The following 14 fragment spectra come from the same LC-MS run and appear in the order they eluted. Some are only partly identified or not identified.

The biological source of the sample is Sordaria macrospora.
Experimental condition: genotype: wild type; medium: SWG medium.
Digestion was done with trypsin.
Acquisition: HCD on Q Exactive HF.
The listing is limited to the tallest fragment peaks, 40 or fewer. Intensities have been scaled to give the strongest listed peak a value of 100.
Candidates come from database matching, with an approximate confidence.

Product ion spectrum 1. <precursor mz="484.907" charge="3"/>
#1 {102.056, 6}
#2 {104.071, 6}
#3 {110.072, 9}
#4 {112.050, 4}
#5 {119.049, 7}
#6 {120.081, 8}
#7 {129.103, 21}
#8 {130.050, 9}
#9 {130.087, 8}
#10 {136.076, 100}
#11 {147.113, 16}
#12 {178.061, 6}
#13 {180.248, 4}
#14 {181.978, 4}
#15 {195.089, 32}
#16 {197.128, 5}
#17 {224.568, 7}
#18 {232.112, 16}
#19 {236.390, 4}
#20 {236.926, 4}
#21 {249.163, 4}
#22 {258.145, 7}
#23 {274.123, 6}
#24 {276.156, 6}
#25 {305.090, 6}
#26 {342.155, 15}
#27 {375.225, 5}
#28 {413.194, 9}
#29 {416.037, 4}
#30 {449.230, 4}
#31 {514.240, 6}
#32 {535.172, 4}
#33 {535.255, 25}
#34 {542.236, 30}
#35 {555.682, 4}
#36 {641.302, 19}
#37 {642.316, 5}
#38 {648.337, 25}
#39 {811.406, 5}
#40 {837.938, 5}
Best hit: GHFAEVYLC[+57.0215]VEK picked at isotope +1
Confidence in the match: almost certain
Other contenders: nothing close
Peaks accounted for:
#1 {102.056, 6} = imm E
#2 {104.071, 6} = none
#3 {110.072, 9} = imm H
#4 {112.050, 4} = none
#5 {119.049, 7} = none
#6 {120.081, 8} = imm F
#7 {129.103, 21} = y1-H2O+
#8 {130.050, 9} = none
#9 {130.087, 8} = y1-NH3+
#10 {136.076, 100} = imm Y
#11 {147.113, 16} = y1+
#12 {178.061, 6} = none
#13 {180.248, 4} = none
#14 {181.978, 4} = none
#15 {195.089, 32} = b2+
#16 {197.128, 5} = none
#17 {224.568, 7} = none
#18 {232.112, 16} = none
#19 {236.390, 4} = none
#20 {236.926, 4} = none
#21 {249.163, 4} = none
#22 {258.145, 7} = y2-H2O+
#23 {274.123, 6} = LC[+57.0215] internal
#24 {276.156, 6} = y2+
#25 {305.090, 6} = none
#26 {342.155, 15} = b3+
#27 {375.225, 5} = y3+
#28 {413.194, 9} = b4+
#29 {416.037, 4} = none
#30 {449.230, 4} = none
#31 {514.240, 6} = a5+
#32 {535.172, 4} = none
#33 {535.255, 25} = y4+
#34 {542.236, 30} = b5+
#35 {555.682, 4} = none
#36 {641.302, 19} = b6+
#37 {642.316, 5} = none
#38 {648.337, 25} = y5+
#39 {811.406, 5} = y6+
#40 {837.938, 5} = none

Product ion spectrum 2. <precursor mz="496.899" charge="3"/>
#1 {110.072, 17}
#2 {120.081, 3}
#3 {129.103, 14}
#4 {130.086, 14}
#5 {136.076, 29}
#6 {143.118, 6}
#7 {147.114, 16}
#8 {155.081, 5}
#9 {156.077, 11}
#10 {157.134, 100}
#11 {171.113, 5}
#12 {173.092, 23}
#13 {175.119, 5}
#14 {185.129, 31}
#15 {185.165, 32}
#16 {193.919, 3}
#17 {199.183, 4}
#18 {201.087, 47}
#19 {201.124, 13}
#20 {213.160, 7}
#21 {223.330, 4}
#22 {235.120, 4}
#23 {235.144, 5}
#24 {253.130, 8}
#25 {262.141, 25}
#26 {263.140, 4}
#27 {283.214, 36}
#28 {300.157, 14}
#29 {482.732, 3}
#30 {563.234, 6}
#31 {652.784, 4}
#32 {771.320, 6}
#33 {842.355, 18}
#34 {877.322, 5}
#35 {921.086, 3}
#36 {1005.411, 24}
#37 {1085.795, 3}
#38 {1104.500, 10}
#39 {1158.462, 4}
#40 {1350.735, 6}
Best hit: ALAEVYASVDGEDK, carrying a sodium ion in place of a proton (+21.982 Da) at an undetermined site
Confidence in the match: highly likely
Other contenders: nothing close
Peaks accounted for:
#1 {110.072, 17} = none
#2 {120.081, 3} = none
#3 {129.103, 14} = y1-H2O+
#4 {130.086, 14} = y1-NH3+
#5 {136.076, 29} = imm Y
#6 {143.118, 6} = none
#7 {147.114, 16} = y1+
#8 {155.081, 5} = none
#9 {156.077, 11} = none
#10 {157.134, 100} = a2+
#11 {171.113, 5} = none
#12 {173.092, 23} = AE-CO internal
#13 {175.119, 5} = none
#14 {185.129, 31} = b2+
#15 {185.165, 32} = none
#16 {193.919, 3} = none
#17 {199.183, 4} = none
#18 {201.087, 47} = AE internal
#19 {201.124, 13} = none
#20 {213.160, 7} = none
#21 {223.330, 4} = none
#22 {235.120, 4} = none
#23 {235.144, 5} = VY-CO internal
#24 {253.130, 8} = none
#25 {262.141, 25} = y2+
#26 {263.140, 4} = VY internal
#27 {283.214, 36} = none
#28 {300.157, 14} = AEV internal
#29 {482.732, 3} = none
#30 {563.234, 6} = none
#31 {652.784, 4} = y12++
#32 {771.320, 6} = y7+
#33 {842.355, 18} = y8+
#34 {877.322, 5} = none
#35 {921.086, 3} = none
#36 {1005.411, 24} = y9+
#37 {1085.795, 3} = none
#38 {1104.500, 10} = y10+
#39 {1158.462, 4} = none
#40 {1350.735, 6} = none

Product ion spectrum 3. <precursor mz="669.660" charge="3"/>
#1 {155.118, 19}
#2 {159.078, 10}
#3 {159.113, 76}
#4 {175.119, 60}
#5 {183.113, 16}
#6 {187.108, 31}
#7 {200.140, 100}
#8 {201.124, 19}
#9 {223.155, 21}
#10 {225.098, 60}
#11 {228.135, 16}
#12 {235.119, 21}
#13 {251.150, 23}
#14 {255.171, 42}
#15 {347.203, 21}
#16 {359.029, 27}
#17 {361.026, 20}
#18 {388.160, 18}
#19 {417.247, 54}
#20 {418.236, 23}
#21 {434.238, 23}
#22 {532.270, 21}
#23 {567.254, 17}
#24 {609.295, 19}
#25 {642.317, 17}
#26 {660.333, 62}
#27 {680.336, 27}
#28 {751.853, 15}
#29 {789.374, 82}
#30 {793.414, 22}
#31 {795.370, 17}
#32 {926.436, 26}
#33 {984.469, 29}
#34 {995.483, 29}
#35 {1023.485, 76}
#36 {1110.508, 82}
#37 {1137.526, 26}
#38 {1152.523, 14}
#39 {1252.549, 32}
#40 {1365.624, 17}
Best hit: [+27.9949]-ILYSHLDNPHEQDIER
Confidence in the match: highly likely
Other contenders: nothing close
Peaks accounted for:
#1 {155.118, 19} = none
#2 {159.078, 10} = none
#3 {159.113, 76} = none
#4 {175.119, 60} = y1+
#5 {183.113, 16} = none
#6 {187.108, 31} = none
#7 {200.140, 100} = none
#8 {201.124, 19} = none
#9 {223.155, 21} = HL-CO internal
#10 {225.098, 60} = SH internal
#11 {228.135, 16} = none
#12 {235.119, 21} = PH internal
#13 {251.150, 23} = HL internal
#14 {255.171, 42} = b2+
#15 {347.203, 21} = none
#16 {359.029, 27} = none
#17 {361.026, 20} = none
#18 {388.160, 18} = YSH internal
#19 {417.247, 54} = y3+
#20 {418.236, 23} = b3+
#21 {434.238, 23} = none
#22 {532.270, 21} = y4+
#23 {567.254, 17} = none
#24 {609.295, 19} = none
#25 {642.317, 17} = b5+
#26 {660.333, 62} = y5+
#27 {680.336, 27} = none
#28 {751.853, 15} = y12++
#29 {789.374, 82} = y6+
#30 {793.414, 22} = none
#31 {795.370, 17} = y13++
#32 {926.436, 26} = y7+
#33 {984.469, 29} = b8+
#34 {995.483, 29} = none
#35 {1023.485, 76} = y8+
#36 {1110.508, 82} = none
#37 {1137.526, 26} = y9+
#38 {1152.523, 14} = none
#39 {1252.549, 32} = y10+
#40 {1365.624, 17} = y11+

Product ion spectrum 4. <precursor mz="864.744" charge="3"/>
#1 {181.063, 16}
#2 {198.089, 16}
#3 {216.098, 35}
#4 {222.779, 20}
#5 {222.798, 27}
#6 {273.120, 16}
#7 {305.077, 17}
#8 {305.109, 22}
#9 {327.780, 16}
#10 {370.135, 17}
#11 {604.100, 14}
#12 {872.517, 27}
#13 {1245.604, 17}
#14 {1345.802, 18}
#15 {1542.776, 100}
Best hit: TNGDSAESSSLPSLEDEGEIGQLKK picked at isotope +1
Confidence in the match: about even
Other contenders: nothing close
Peaks accounted for:
#1 {181.063, 16} = none
#2 {198.089, 16} = b2-H2O+
#3 {216.098, 35} = b2+
#4 {222.779, 20} = none
#5 {222.798, 27} = none
#6 {273.120, 16} = b3+
#7 {305.077, 17} = none
#8 {305.109, 22} = none
#9 {327.780, 16} = none
#10 {370.135, 17} = b4-H2O+
#11 {604.100, 14} = none
#12 {872.517, 27} = y8+
#13 {1245.604, 17} = y24++
#14 {1345.802, 18} = none
#15 {1542.776, 100} = y14+

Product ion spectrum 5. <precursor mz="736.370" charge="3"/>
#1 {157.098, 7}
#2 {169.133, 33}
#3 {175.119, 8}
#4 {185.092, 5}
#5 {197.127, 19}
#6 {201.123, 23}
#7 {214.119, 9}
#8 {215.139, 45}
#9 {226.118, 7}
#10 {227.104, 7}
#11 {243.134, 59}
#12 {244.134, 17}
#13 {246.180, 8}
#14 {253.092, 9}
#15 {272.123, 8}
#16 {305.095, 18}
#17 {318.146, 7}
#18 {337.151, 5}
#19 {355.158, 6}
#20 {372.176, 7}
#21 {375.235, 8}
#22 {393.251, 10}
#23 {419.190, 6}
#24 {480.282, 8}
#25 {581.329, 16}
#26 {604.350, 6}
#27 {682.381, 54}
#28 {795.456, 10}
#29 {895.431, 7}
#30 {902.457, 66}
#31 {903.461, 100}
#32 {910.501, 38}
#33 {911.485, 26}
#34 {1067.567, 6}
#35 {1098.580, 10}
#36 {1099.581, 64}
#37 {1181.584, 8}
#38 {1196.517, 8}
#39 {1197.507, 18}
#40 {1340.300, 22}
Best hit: GGVQSIHDTEN[+0.9840]GVDITTSFVK picked at isotope +2
Confidence in the match: about even
Other contenders: GGVQSIHDTENGVDITTSFVK picked at isotope +3 [less likely]
The 1 Da shift has two readings: isotope or deamidation.
Peaks accounted for for the first candidate:
#1 {157.098, 7} = none
#2 {169.133, 33} = none
#3 {175.119, 8} = none
#4 {185.092, 5} = none
#5 {197.127, 19} = y3++
#6 {201.123, 23} = none
#7 {214.119, 9} = b3+
#8 {215.139, 45} = none
#9 {226.118, 7} = none
#10 {227.104, 7} = none
#11 {243.134, 59} = none
#12 {244.134, 17} = none
#13 {246.180, 8} = y2+
#14 {253.092, 9} = none
#15 {272.123, 8} = N[+0.9840]GV internal
#16 {305.095, 18} = none
#17 {318.146, 7} = none
#18 {337.151, 5} = none
#19 {355.158, 6} = none
#20 {372.176, 7} = none
#21 {375.235, 8} = none
#22 {393.251, 10} = y3+
#23 {419.190, 6} = none
#24 {480.282, 8} = y4+
#25 {581.329, 16} = y5+
#26 {604.350, 6} = none
#27 {682.381, 54} = y6+
#28 {795.456, 10} = y7+
#29 {895.431, 7} = b9+
#30 {902.457, 66} = none
#31 {903.461, 100} = none
#32 {910.501, 38} = y8+
#33 {911.485, 26} = none
#34 {1067.567, 6} = none
#35 {1098.580, 10} = none
#36 {1099.581, 64} = none
#37 {1181.584, 8} = y11+
#38 {1196.517, 8} = b12+
#39 {1197.507, 18} = none
#40 {1340.300, 22} = none

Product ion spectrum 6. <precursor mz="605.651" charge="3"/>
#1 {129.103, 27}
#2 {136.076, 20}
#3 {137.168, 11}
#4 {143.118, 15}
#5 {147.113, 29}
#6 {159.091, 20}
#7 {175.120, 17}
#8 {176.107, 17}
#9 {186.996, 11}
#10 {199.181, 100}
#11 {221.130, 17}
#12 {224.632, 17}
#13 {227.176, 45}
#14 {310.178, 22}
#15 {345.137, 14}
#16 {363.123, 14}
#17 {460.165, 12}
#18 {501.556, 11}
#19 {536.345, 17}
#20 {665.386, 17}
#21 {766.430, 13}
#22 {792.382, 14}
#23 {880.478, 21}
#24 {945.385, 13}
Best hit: LIFTENDTNTELLYK picked at isotope +1
Confidence in the match: almost certain
Other contenders: nothing close
Peaks accounted for:
#1 {129.103, 27} = y1-H2O+
#2 {136.076, 20} = imm Y
#3 {137.168, 11} = none
#4 {143.118, 15} = none
#5 {147.113, 29} = y1+
#6 {159.091, 20} = none
#7 {175.120, 17} = none
#8 {176.107, 17} = none
#9 {186.996, 11} = none
#10 {199.181, 100} = a2+
#11 {221.130, 17} = none
#12 {224.632, 17} = none
#13 {227.176, 45} = b2+
#14 {310.178, 22} = y2+
#15 {345.137, 14} = none
#16 {363.123, 14} = none
#17 {460.165, 12} = TEND internal
#18 {501.556, 11} = none
#19 {536.345, 17} = y4+
#20 {665.386, 17} = y5+
#21 {766.430, 13} = y6+
#22 {792.382, 14} = none
#23 {880.478, 21} = y7+
#24 {945.385, 13} = none

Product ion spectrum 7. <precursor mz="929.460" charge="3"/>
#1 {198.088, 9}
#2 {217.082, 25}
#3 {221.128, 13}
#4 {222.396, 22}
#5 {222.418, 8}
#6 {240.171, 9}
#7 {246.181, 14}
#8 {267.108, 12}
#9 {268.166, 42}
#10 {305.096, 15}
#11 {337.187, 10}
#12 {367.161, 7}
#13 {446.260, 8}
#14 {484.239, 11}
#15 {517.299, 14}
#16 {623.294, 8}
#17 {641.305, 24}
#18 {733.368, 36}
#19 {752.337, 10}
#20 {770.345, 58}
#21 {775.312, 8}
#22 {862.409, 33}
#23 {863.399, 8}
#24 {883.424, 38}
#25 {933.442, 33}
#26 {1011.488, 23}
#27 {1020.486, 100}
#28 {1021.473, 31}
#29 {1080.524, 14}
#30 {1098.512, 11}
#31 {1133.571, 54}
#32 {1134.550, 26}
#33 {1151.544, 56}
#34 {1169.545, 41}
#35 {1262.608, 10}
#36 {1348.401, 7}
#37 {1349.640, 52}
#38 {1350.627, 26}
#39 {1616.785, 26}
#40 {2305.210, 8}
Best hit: EHNFLELQSAPAVSELSAESEAAEVK picked at isotope +1
Confidence in the match: almost certain
Other contenders: nothing close
Peaks accounted for:
#1 {198.088, 9} = none
#2 {217.082, 25} = SE internal
#3 {221.128, 13} = none
#4 {222.396, 22} = none
#5 {222.418, 8} = none
#6 {240.171, 9} = none
#7 {246.181, 14} = y2+
#8 {267.108, 12} = b2+
#9 {268.166, 42} = PAV internal
#10 {305.096, 15} = none
#11 {337.187, 10} = none
#12 {367.161, 7} = none
#13 {446.260, 8} = y4+
#14 {484.239, 11} = PAVSE internal
#15 {517.299, 14} = y5+
#16 {623.294, 8} = b5-H2O+
#17 {641.305, 24} = b5+
#18 {733.368, 36} = y7+
#19 {752.337, 10} = b6-H2O+
#20 {770.345, 58} = b6+
#21 {775.312, 8} = none
#22 {862.409, 33} = y8+
#23 {863.399, 8} = none
#24 {883.424, 38} = b7+
#25 {933.442, 33} = y9+
#26 {1011.488, 23} = b8+
#27 {1020.486, 100} = y10+
#28 {1021.473, 31} = none
#29 {1080.524, 14} = b9-H2O+
#30 {1098.512, 11} = b9+
#31 {1133.571, 54} = y11+
#32 {1134.550, 26} = none
#33 {1151.544, 56} = b10-H2O+
#34 {1169.545, 41} = b10+
#35 {1262.608, 10} = y12+
#36 {1348.401, 7} = none
#37 {1349.640, 52} = y13+
#38 {1350.627, 26} = none
#39 {1616.785, 26} = y16+
#40 {2305.210, 8} = none

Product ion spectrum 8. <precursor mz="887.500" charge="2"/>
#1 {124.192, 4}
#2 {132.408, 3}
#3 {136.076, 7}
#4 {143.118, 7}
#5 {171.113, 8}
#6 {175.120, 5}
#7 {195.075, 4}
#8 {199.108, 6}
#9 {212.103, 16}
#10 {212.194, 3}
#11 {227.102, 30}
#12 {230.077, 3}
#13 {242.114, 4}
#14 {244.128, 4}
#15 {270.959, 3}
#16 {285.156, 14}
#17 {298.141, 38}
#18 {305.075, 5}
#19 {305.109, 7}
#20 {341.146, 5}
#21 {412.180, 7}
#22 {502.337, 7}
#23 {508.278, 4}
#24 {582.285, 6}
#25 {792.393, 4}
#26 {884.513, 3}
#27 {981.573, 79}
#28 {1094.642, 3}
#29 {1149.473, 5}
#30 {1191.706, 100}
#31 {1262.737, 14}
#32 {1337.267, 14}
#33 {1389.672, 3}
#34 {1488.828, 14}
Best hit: AVNPEAPLPPVADILTR picked at isotope +1
Confidence in the match: almost certain
Other contenders: nothing close
Peaks accounted for:
#1 {124.192, 4} = none
#2 {132.408, 3} = none
#3 {136.076, 7} = none
#4 {143.118, 7} = a2+
#5 {171.113, 8} = b2+
#6 {175.120, 5} = y1+
#7 {195.075, 4} = none
#8 {199.108, 6} = PE-CO internal
#9 {212.103, 16} = NP internal
#10 {212.194, 3} = none
#11 {227.102, 30} = PE internal
#12 {230.077, 3} = none
#13 {242.114, 4} = none
#14 {244.128, 4} = none
#15 {270.959, 3} = none
#16 {285.156, 14} = b3+
#17 {298.141, 38} = PEA internal
#18 {305.075, 5} = none
#19 {305.109, 7} = none
#20 {341.146, 5} = NPE internal
#21 {412.180, 7} = NPEA internal
#22 {502.337, 7} = y4+
#23 {508.278, 4} = PEAPL internal
#24 {582.285, 6} = b6+
#25 {792.393, 4} = none
#26 {884.513, 3} = y8+
#27 {981.573, 79} = y9+
#28 {1094.642, 3} = y10+
#29 {1149.473, 5} = none
#30 {1191.706, 100} = y11+
#31 {1262.737, 14} = y12+
#32 {1337.267, 14} = none
#33 {1389.672, 3} = none
#34 {1488.828, 14} = y14+

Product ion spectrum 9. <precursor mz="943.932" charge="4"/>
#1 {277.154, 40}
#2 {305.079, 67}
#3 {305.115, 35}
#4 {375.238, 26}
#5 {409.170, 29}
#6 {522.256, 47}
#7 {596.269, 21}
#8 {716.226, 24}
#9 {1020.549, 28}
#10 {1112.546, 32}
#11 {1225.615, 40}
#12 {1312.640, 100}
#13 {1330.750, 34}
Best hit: IYPTYDFTHC[+57.0215]LC[+57.0215]DSFEGITHSLC[+57.0215]TTEFVLSR picked at isotope +3
Confidence in the match: about even
Other contenders: nothing close
Peaks accounted for:
#1 {277.154, 40} = b2+
#2 {305.079, 67} = none
#3 {305.115, 35} = none
#4 {375.238, 26} = y3+
#5 {409.170, 29} = none
#6 {522.256, 47} = none
#7 {596.269, 21} = none
#8 {716.226, 24} = none
#9 {1020.549, 28} = none
#10 {1112.546, 32} = y9+
#11 {1225.615, 40} = y10+
#12 {1312.640, 100} = y11+
#13 {1330.750, 34} = none

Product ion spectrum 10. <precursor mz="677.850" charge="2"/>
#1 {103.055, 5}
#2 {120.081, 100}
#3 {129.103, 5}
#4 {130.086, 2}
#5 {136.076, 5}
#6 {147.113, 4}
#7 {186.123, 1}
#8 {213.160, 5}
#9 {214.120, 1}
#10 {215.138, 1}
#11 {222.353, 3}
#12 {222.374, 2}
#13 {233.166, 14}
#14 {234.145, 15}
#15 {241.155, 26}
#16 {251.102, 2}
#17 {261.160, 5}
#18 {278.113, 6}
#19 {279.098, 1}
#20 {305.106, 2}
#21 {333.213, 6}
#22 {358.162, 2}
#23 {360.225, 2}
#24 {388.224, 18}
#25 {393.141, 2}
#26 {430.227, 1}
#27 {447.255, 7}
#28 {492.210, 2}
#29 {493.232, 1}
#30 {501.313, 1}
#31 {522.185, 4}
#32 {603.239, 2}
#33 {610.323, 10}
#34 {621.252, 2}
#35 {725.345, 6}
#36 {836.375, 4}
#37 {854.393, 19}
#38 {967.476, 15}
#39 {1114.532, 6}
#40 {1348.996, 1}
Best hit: [+27.9949]-VIFLEDYNVSK
Confidence in the match: highly likely
Other contenders: nothing close
Peaks accounted for:
#1 {103.055, 5} = none
#2 {120.081, 100} = imm F
#3 {129.103, 5} = y1-H2O+
#4 {130.086, 2} = y1-NH3+
#5 {136.076, 5} = imm Y
#6 {147.113, 4} = y1+
#7 {186.123, 1} = NV-CO internal
#8 {213.160, 5} = a2+
#9 {214.120, 1} = NV internal
#10 {215.138, 1} = none
#11 {222.353, 3} = none
#12 {222.374, 2} = none
#13 {233.166, 14} = IF-CO internal
#14 {234.145, 15} = y2+
#15 {241.155, 26} = b2+
#16 {251.102, 2} = DY-CO internal
#17 {261.160, 5} = IF internal
#18 {278.113, 6} = YN internal
#19 {279.098, 1} = DY internal
#20 {305.106, 2} = none
#21 {333.213, 6} = y3+
#22 {358.162, 2} = LED internal
#23 {360.225, 2} = a3+
#24 {388.224, 18} = b3+
#25 {393.141, 2} = DYN internal
#26 {430.227, 1} = y4-NH3+
#27 {447.255, 7} = y4+
#28 {492.210, 2} = DYNV internal
#29 {493.232, 1} = none
#30 {501.313, 1} = b4+
#31 {522.185, 4} = EDYN internal
#32 {603.239, 2} = none
#33 {610.323, 10} = y5+
#34 {621.252, 2} = none
#35 {725.345, 6} = y6+
#36 {836.375, 4} = y7-H2O+
#37 {854.393, 19} = y7+
#38 {967.476, 15} = y8+
#39 {1114.532, 6} = y9+
#40 {1348.996, 1} = none

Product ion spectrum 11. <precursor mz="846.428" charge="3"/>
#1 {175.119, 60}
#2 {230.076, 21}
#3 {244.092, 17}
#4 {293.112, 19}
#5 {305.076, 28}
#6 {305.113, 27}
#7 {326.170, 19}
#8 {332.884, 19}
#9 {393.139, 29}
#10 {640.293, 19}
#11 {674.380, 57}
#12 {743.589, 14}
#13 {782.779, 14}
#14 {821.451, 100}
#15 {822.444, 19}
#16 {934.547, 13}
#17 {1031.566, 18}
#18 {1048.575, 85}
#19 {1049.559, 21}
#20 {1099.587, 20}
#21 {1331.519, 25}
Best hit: NDYELTPVEAENINLFATLVDR picked at isotope +1
Confidence in the match: highly likely
Other contenders: nothing close
Peaks accounted for:
#1 {175.119, 60} = y1+
#2 {230.076, 21} = b2+
#3 {244.092, 17} = EN internal
#4 {293.112, 19} = YE internal
#5 {305.076, 28} = none
#6 {305.113, 27} = none
#7 {326.170, 19} = PVE internal
#8 {332.884, 19} = none
#9 {393.139, 29} = b3+
#10 {640.293, 19} = PVEAEN internal
#11 {674.380, 57} = y6+
#12 {743.589, 14} = none
#13 {782.779, 14} = none
#14 {821.451, 100} = y7+
#15 {822.444, 19} = none
#16 {934.547, 13} = none
#17 {1031.566, 18} = none
#18 {1048.575, 85} = y9+
#19 {1049.559, 21} = none
#20 {1099.587, 20} = none
#21 {1331.519, 25} = none

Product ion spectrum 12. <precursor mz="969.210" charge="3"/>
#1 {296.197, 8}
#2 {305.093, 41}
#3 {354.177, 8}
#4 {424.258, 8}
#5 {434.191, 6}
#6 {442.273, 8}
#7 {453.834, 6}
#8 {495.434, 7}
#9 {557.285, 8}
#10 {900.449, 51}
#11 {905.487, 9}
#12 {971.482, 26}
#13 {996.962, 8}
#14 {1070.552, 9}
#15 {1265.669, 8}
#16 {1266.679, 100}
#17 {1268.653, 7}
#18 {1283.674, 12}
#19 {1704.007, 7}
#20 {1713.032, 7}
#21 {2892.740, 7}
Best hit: LTAGVDVSALLDAGVAALPVVAPQQSQQGK picked at isotope +2
Confidence in the match: about even
Other contenders: nothing close
Peaks accounted for:
#1 {296.197, 8} = PVV internal
#2 {305.093, 41} = none
#3 {354.177, 8} = PQQ internal
#4 {424.258, 8} = b5-H2O+
#5 {434.191, 6} = none
#6 {442.273, 8} = none
#7 {453.834, 6} = none
#8 {495.434, 7} = none
#9 {557.285, 8} = b6+
#10 {900.449, 51} = y8+
#11 {905.487, 9} = none
#12 {971.482, 26} = y9+
#13 {996.962, 8} = none
#14 {1070.552, 9} = y10+
#15 {1265.669, 8} = b14-H2O+
#16 {1266.679, 100} = y12+
#17 {1268.653, 7} = none
#18 {1283.674, 12} = b14+
#19 {1704.007, 7} = none
#20 {1713.032, 7} = none
#21 {2892.740, 7} = none

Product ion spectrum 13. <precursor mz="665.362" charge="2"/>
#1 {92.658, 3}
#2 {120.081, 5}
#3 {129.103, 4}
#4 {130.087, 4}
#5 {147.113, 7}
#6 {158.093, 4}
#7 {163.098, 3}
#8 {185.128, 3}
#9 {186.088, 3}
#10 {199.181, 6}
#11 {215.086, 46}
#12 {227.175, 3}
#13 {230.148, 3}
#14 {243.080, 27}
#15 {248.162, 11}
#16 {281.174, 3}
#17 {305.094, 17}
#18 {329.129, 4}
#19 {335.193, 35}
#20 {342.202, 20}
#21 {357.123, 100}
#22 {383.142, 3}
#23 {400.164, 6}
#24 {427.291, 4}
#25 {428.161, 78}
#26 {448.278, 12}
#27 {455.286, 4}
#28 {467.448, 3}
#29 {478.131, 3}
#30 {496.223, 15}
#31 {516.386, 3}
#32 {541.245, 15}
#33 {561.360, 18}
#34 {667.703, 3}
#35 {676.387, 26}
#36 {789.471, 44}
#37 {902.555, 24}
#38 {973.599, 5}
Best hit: C[+39.9949]VNALLDLISTK
Confidence in the match: more likely than not
Other contenders: nothing close
Peaks accounted for:
#1 {92.658, 3} = none
#2 {120.081, 5} = none
#3 {129.103, 4} = y1-H2O+
#4 {130.087, 4} = y1-NH3+
#5 {147.113, 7} = y1+
#6 {158.093, 4} = NA-CO internal
#7 {163.098, 3} = none
#8 {185.128, 3} = AL internal
#9 {186.088, 3} = NA internal
#10 {199.181, 6} = LL-CO internal
#11 {215.086, 46} = a2+
#12 {227.175, 3} = LL internal
#13 {230.148, 3} = y2-H2O+
#14 {243.080, 27} = b2+
#15 {248.162, 11} = y2+
#16 {281.174, 3} = none
#17 {305.094, 17} = none
#18 {329.129, 4} = a3+
#19 {335.193, 35} = y3+
#20 {342.202, 20} = LLD internal
#21 {357.123, 100} = b3+
#22 {383.142, 3} = none
#23 {400.164, 6} = a4+
#24 {427.291, 4} = none
#25 {428.161, 78} = b4+
#26 {448.278, 12} = y4+
#27 {455.286, 4} = LLDL internal
#28 {467.448, 3} = none
#29 {478.131, 3} = none
#30 {496.223, 15} = none
#31 {516.386, 3} = none
#32 {541.245, 15} = b5+
#33 {561.360, 18} = y5+
#34 {667.703, 3} = none
#35 {676.387, 26} = y6+
#36 {789.471, 44} = y7+
#37 {902.555, 24} = y8+
#38 {973.599, 5} = y9+

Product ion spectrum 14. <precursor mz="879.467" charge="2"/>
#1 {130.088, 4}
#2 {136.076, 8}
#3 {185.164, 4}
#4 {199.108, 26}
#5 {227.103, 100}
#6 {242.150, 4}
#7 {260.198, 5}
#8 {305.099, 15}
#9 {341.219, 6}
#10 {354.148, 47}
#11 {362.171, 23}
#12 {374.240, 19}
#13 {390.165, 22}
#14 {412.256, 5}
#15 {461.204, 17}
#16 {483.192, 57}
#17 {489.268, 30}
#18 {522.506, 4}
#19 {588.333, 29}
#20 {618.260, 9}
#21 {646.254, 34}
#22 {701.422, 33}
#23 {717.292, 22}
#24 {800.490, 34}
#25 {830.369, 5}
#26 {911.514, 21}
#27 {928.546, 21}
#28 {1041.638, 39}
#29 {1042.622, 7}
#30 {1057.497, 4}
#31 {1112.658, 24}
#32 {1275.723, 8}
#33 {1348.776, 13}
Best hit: C[+39.9949]LPEYALQVIVDNLK
Confidence in the match: more likely than not
Other contenders: nothing close
Peaks accounted for:
#1 {130.088, 4} = y1-NH3+
#2 {136.076, 8} = imm Y
#3 {185.164, 4} = none
#4 {199.108, 26} = PE-CO internal
#5 {227.103, 100} = PE internal
#6 {242.150, 4} = LQ internal
#7 {260.198, 5} = y2+
#8 {305.099, 15} = none
#9 {341.219, 6} = LQV internal
#10 {354.148, 47} = b3+
#11 {362.171, 23} = none
#12 {374.240, 19} = y3+
#13 {390.165, 22} = PEY internal
#14 {412.256, 5} = ALQV internal
#15 {461.204, 17} = PEYA internal
#16 {483.192, 57} = b4+
#17 {489.268, 30} = y4+
#18 {522.506, 4} = none
#19 {588.333, 29} = y5+
#20 {618.260, 9} = a5+
#21 {646.254, 34} = b5+
#22 {701.422, 33} = y6+
#23 {717.292, 22} = b6+
#24 {800.490, 34} = y7+
#25 {830.369, 5} = b7+
#26 {911.514, 21} = y8-NH3+
#27 {928.546, 21} = y8+
#28 {1041.638, 39} = y9+
#29 {1042.622, 7} = none
#30 {1057.497, 4} = b9+
#31 {1112.658, 24} = y10+
#32 {1275.723, 8} = y11+
#33 {1348.776, 13} = none